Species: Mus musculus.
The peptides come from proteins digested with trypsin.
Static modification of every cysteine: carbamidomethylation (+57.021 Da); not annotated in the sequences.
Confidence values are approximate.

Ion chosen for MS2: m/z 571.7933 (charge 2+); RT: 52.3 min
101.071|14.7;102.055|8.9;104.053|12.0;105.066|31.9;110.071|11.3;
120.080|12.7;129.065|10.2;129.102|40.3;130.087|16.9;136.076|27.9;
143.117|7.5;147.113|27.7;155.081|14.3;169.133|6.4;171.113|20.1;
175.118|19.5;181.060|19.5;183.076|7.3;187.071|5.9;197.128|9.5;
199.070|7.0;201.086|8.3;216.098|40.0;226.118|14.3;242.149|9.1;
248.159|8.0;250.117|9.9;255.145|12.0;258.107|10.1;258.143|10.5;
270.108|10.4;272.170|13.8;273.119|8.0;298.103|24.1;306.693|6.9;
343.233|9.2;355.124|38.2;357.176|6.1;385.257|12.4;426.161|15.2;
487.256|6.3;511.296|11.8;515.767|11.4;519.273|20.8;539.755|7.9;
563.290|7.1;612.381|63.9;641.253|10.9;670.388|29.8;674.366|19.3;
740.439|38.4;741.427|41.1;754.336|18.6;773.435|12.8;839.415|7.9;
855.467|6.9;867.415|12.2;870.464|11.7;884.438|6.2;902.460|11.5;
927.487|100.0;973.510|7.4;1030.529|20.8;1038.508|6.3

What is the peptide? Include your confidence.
{"SQGEAVGELPR": "99%"}

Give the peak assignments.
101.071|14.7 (imm Q);102.055|8.9 (imm E);104.053|12.0 (?);105.066|31.9 (?);110.071|11.3 (?);
120.080|12.7 (?);129.065|10.2 (?);129.102|40.3 (?);130.087|16.9 (?);136.076|27.9 (?);
143.117|7.5 (?);147.113|27.7 (?);155.081|14.3 (?);169.133|6.4 (?);171.113|20.1 (?);
175.118|19.5 (y1);181.060|19.5 (?);183.076|7.3 (?);187.071|5.9 (?);197.128|9.5 (?);
199.070|7.0 (b2-NH3);201.086|8.3 (?);216.098|40.0 (b2);226.118|14.3 (?);242.149|9.1 (?);
248.159|8.0 (?);250.117|9.9 (?);255.145|12.0 (y2-NH3);258.107|10.1 (int. GEA);258.143|10.5 (?);
270.108|10.4 (?);272.170|13.8 (y2);273.119|8.0 (b3);298.103|24.1 (?);306.693|6.9 (?);
343.233|9.2 (?);355.124|38.2 (?);357.176|6.1 (int. GEAV);385.257|12.4 (y3);426.161|15.2 (?);
487.256|6.3 (?);511.296|11.8 (?);515.767|11.4 (?);519.273|20.8 (y10-H2O^2);539.755|7.9 (?);
563.290|7.1 (?);612.381|63.9 (?);641.253|10.9 (?);670.388|29.8 (y6);674.366|19.3 (?);
740.439|38.4 (?);741.427|41.1 (y7);754.336|18.6 (?);773.435|12.8 (?);839.415|7.9 (?);
855.467|6.9 (?);867.415|12.2 (?);870.464|11.7 (y8);884.438|6.2 (?);902.460|11.5 (?);
927.487|100.0 (y9);973.510|7.4 (?);1030.529|20.8 (?);1038.508|6.3 (y10-NH3)

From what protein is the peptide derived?
2',3'-cyclic-nucleotide 3'-phosphodiesterase (Cnp, P16330), residues 358 to 368.

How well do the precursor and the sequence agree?
Calculated m/z 571.7937 implies an error of -0.6 ppm.

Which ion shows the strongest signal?
What appears at m/z 927.487 is y9, namely the last 9 residues (GEAVGELPR), charge 1+.